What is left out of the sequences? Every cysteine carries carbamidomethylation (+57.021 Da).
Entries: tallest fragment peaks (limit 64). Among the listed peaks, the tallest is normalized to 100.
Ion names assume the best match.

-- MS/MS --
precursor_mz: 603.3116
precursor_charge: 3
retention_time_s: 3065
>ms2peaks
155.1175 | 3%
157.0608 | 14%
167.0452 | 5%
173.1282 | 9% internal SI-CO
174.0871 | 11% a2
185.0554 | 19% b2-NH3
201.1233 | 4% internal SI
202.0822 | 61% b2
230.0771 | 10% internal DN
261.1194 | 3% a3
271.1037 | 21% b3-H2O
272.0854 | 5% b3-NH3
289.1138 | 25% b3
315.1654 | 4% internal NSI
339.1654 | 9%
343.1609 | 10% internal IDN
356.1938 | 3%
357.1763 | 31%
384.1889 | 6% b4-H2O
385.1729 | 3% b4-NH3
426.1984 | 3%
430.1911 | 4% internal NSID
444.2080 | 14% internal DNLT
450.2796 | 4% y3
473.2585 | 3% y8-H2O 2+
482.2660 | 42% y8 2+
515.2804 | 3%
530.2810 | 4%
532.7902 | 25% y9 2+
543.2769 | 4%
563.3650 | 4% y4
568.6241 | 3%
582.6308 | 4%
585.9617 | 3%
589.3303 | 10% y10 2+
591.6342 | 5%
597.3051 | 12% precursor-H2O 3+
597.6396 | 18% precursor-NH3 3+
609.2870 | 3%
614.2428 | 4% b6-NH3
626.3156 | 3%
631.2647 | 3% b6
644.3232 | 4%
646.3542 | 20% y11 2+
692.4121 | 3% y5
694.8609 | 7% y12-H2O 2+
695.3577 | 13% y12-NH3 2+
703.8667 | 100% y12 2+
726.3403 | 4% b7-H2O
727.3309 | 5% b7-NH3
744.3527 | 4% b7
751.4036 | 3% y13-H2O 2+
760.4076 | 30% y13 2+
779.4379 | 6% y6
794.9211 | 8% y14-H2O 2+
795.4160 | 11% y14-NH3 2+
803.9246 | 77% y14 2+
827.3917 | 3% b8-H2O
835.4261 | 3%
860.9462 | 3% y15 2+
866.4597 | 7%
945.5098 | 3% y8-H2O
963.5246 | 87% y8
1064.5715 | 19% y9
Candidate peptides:
- SNSIDNLTPSSELFRK - high, 99%
Mods: none; Elemental formula: C77H126N22O28; Precursor mass error: +1.0 ppm; Matched intensity: 87%; Cleavages seen: 12 of 15; Species: Schizosaccharomyces pombe; Neutral mass: 1806.913 Da; Residues whose order the peaks leave open: P9-S10, F14-K16

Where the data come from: organism=Schizosaccharomyces pombe. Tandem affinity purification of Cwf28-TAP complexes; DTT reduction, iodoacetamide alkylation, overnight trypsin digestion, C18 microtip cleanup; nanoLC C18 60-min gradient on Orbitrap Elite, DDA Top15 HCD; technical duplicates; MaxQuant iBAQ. Experimental condition: strain: h- cwf28-TAP::KanMX4; genotype: Cwf28 C-terminally TAP-tagged; material: tandem affinity purification eluate from cells; treatment: bait: Cwf28-TAP; medium: YE + 5S, 32 °C; extract: tandem affinity purification, tryptic digest. Enzyme: trypsin. The fragmentation method was HCD, and the measurements were made on LTQ Orbitrap Elite.